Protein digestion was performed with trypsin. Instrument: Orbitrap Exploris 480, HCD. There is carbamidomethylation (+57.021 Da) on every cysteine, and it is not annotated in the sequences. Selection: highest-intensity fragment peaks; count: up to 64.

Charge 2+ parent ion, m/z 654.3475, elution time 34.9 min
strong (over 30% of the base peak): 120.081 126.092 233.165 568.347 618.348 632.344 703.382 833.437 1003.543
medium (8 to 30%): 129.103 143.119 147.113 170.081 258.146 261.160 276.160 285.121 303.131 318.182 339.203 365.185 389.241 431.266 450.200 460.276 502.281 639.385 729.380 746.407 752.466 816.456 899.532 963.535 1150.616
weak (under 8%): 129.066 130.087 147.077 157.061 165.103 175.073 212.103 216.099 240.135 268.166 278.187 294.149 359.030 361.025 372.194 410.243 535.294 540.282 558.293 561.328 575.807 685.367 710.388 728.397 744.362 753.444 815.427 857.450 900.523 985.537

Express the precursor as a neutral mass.
The expression (m/z − 1.00728) × 2 evaluates to 1306.680 Da.

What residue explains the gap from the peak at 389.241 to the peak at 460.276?
The step is 71.035; alanine (A) has residue mass 71.037 and matches it.

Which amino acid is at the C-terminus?
Residue: lysine (K).

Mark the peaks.
120.081 imm F | 129.103 y1-18 | 130.087 y1-17 | 147.113 y1 | 233.165 a2 | 258.146 y2-18 | 261.160 b2 | 276.160 y2 | 365.185 b6-18^2+ | 389.241 y3 | 460.276 y4 | 561.328 y5 | 618.348 y6 | 728.397 y7-18 | 729.380 y7-17 | 746.407 y7 | 815.427 y8-18 | 833.437 y8

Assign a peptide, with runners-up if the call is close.
IFK(mal)SQGTALEK
Match probability: 0.99
Alternative assignments: none found

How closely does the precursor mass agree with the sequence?
Error +2.7 ppm vs. calculated m/z 654.3457.

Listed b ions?
b2.

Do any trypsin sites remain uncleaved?
Zero missed sites.

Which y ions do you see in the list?
y1, y2, y3, y4, y5, y6, y7 and y8.